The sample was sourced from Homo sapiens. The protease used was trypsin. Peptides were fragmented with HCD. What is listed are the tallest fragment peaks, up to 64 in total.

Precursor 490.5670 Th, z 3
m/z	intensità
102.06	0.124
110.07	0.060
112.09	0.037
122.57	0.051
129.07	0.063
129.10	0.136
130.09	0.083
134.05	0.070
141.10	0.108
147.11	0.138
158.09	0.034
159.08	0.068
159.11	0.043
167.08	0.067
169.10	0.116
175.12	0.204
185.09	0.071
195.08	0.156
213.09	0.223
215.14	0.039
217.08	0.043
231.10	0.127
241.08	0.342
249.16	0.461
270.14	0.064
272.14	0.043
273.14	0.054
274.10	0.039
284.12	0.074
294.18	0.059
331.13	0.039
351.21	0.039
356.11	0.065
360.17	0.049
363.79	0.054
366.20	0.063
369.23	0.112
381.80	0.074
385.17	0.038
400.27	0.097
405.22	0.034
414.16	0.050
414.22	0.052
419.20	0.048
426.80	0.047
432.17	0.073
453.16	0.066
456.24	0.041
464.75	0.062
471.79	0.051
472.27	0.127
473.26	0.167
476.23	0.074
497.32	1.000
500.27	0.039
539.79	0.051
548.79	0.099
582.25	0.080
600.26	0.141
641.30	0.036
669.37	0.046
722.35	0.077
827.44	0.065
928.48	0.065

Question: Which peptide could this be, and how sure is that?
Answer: EEDPATGTGDPPRK
Chance of being right: 99%
Runners-up: none found

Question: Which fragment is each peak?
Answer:
m/z 102.06: a1
m/z 112.09: imm. R-NH3
m/z 129.10: y1-H2O
m/z 130.09: y1-NH3
m/z 141.10: internal PA-CO
m/z 147.11: y1
m/z 159.08: internal TG
m/z 169.10: internal PA
m/z 185.09: internal DP-CO
m/z 213.09: internal DP
m/z 231.10: a2
m/z 241.08: b2-H2O
m/z 249.16: y4 2+
m/z 270.14: internal PAT
m/z 274.10: internal TGD
m/z 284.12: internal DPA
m/z 331.13: internal GTGD
m/z 351.21: internal PPR
m/z 356.11: b3-H2O
m/z 366.20: y11 3+
m/z 385.17: internal DPAT
m/z 400.27: y3
m/z 405.22: y8-H2O 2+
m/z 414.22: y8 2+
m/z 453.16: b4-H2O
m/z 456.24: y9-NH3 2+
m/z 464.75: y9 2+
m/z 497.32: y4
m/z 500.27: y10 2+
m/z 539.79: y11-H2O 2+
m/z 548.79: y11 2+
m/z 669.37: y6
m/z 827.44: y8
m/z 928.48: y9